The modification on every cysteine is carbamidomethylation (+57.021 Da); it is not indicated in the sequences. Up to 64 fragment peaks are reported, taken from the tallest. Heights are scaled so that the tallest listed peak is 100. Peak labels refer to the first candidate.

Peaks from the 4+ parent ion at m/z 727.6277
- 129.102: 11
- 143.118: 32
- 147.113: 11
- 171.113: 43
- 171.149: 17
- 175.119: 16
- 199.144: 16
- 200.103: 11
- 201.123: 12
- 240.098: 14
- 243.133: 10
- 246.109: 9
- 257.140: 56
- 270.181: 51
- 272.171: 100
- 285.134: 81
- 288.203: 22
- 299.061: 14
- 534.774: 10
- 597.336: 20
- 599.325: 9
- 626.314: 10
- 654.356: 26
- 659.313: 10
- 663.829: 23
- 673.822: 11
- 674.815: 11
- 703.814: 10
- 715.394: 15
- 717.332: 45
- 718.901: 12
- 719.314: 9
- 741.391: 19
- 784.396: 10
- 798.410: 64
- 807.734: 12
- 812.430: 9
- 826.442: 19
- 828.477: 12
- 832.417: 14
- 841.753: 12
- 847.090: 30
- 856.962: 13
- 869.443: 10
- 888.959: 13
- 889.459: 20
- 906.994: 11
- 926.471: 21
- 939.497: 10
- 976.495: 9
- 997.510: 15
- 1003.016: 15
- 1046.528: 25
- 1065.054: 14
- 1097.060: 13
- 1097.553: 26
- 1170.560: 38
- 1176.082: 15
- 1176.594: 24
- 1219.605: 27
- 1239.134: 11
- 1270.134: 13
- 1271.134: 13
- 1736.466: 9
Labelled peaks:
175.119,y1 +R
832.417,y13(2+)
888.959,y14(2+) +L
1003.016,y16(2+) +EV
1046.528,y17(2+) +S
1097.060,y18(2+) +T
1176.082,y20(2+) +GT
784.396,y20(3+)
1219.605,y21(2+) +S
1270.134,y22(2+) +T
847.090,y22(3+)
171.113,b2 +AV
270.181,b3 +V
715.394,b8
856.962,y14-64(2+)
1065.054,y18-64(2+)
143.118,a2
246.109,internal-TSG
889.459,y14(2+) M+1
1097.553,y18(2+) M+1
1176.594,y20(2+) M+1
Proposed peptide: AVVVTSGTTSEVLLNKLNEEQKM[Oxidation]NMR
Certainty: 0.60
Also possible: AVVVTSGTTSEVLLNKLNEEQKMNM[Oxidation]R [0.30]
Same sequence; the site is what is uncertain.
Organism: Escherichia coli
Neutral mass: 2906.482 Da

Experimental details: Sampled organism(s): Escherichia coli. Conditions of this sample: material: Fanconi anaemia monoubiquitin ligase complex; extract: SCX fractionation; fraction: SCX 17. Proteins were subjected to digestion with trypsin. MS instrument: Q Exactive.